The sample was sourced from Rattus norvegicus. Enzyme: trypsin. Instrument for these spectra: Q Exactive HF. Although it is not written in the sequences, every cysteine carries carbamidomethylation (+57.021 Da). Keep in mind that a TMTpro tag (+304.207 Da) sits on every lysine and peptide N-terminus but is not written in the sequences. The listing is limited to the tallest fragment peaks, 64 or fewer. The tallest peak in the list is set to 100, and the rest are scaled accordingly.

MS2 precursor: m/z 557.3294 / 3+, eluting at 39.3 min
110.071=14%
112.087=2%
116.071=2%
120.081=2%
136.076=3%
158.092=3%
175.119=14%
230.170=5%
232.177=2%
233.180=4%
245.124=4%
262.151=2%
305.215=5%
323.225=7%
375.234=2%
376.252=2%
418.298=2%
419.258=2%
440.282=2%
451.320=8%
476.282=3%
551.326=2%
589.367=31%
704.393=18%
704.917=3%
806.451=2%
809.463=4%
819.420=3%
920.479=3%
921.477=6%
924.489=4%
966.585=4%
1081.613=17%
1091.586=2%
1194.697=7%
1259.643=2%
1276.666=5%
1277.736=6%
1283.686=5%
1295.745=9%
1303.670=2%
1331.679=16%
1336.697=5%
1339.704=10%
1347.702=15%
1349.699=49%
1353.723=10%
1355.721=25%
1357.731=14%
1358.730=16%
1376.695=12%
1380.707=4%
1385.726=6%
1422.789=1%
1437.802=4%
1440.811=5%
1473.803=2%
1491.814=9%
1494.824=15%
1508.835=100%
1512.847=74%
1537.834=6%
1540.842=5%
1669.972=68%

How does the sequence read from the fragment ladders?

The precursor, m/z 557.3294 with charge state 3+, has neutral mass 1668.966 Da.

We read the y series from the C-terminus, starting from water plus a proton (19.018):
y1 175.119: +156.101 = R
y2 262.151: +87.032 = S
y3 375.234: +113.083 = L/I
y4 476.282: +101.048 = T
y5 589.367: +113.085 = L/I
y6 704.393: +115.026 = D
y7 819.420: +115.027 = D
Beyond the last y ion, up to the whole peptide (MH+): 850.55 = a gap (could be K(+304.21) + N, after taking off the terminal +304.21, in either order)

Reading the b ions from the N-terminus, with a proton (1.007) as the start:
b1 419.258: +418.251 = N with the terminal +304.21
b3 966.585: +547.327 = a gap (could be D + K(+304.21), in either order)
b4 1081.613: +115.028 = D
b5 1194.697: +113.084 = L/I
b6 1295.745: +101.048 = T
The gap from the last b ion to the whole peptide (MH+, less water) is 356.22, which corresponds to a stretch that the mass alone does not identify

From b 419.258, y 819.420 and the neutral mass: 432.30 = K(+304.21)

NKDDLTLSR is the matched peptide, and its calculated mass is 1668.966 Da. The ladders do not distinguish L from I.

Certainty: 99%
Explained peaks:
| m/z | ion |
|---|---|
| 175.119 | y1+ |
| 262.151 | y2+ |
| 375.234 | y3+ |
| 476.282 | y4+ |
| 589.367 | y5+ |
| 704.393 | y6+ |
| 819.420 | y7+ |
| 419.258 | b1+ |
| 966.585 | b3+ |
| 1081.613 | b4+ |
| 1194.697 | b5+ |
| 1295.745 | b6+ |
| 704.917 | b7++ |
| 158.092 | y1-NH3+ |
| 245.124 | y2-NH3+ |
| 1277.736 | b6-H2O+ |
| 551.326 | prec-H2O+++ |
| 1669.972 | prec+ |
| 112.087 | imm(R-NH3) |
| 305.215 | intact tag |